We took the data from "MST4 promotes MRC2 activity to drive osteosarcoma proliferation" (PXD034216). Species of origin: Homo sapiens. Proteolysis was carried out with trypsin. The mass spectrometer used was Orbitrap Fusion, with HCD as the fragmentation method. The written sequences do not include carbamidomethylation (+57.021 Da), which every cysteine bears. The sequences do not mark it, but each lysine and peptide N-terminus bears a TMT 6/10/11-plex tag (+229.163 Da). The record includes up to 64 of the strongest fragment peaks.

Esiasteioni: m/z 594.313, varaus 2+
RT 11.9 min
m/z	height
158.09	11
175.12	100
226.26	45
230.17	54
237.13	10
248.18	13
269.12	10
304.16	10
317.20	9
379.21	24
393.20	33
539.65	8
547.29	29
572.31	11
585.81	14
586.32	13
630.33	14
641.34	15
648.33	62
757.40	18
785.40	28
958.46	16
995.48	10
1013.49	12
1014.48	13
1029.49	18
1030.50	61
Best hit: STETHVER (very strong, 99%)
PTMs: only the fixed ones | Formula: C46[13C]4H83N14[15N]O18 | Theoretical neutral mass: 1186.6145 Da | Taxon: Homo sapiens | Neutral mass: 1186.611 Da
Fragment ions:
- 158.09: y1-NH3
- 175.12: y1
- 230.17: intact tag
- 237.13: internal HV
- 304.16: y2
- 317.20: b1
- 393.20: b5^2+
- 547.29: b3
- 630.33: b4-H2O
- 641.34: y5
- 648.33: b4
- 757.40: a5
- 785.40: b5